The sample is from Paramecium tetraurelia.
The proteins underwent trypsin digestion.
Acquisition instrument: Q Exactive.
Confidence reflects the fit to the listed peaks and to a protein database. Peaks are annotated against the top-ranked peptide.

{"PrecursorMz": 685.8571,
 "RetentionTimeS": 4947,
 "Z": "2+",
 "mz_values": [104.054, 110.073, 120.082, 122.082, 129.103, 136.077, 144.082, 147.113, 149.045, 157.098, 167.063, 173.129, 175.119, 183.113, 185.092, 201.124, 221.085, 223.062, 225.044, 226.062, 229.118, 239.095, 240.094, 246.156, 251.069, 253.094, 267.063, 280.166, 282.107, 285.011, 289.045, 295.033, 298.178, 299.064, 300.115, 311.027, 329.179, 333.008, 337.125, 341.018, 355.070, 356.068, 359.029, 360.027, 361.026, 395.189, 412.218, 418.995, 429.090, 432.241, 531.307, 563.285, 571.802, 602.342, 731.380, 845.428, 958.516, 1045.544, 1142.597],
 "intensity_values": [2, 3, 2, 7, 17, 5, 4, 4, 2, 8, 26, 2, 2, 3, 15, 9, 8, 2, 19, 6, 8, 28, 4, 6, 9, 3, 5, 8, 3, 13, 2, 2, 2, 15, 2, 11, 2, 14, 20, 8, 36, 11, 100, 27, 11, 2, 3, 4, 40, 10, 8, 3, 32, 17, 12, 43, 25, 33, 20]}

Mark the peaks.
175.12 y1+ +R
246.16 y2+ +A
432.24 y3+ +W
531.31 y4+ +V
602.34 y5+ +A
731.38 y6+ +E
845.43 y7+ +N
958.52 y8+ +L
1045.54 y9+ +S
1142.60 y10+ +P
571.80 y10++
229.12 b2+ +ID
563.29 y10-NH3++
395.19 b4-H2O+
201.12 a2+
298.18 a3+
412.22 int(PSLN)

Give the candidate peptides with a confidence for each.
IDPSLNEAVWAR
Probability correct: 0.99

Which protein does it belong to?
60S ribosomal protein L31 (GSPATT00009517001, A0CQV2), residues 311 to 322 (shared; other genes: 1).

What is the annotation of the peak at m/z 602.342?
m/z 602.342 is due to y5+, that is, the last 5 residues (AVWAR), charge 1+.

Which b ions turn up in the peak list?
b2.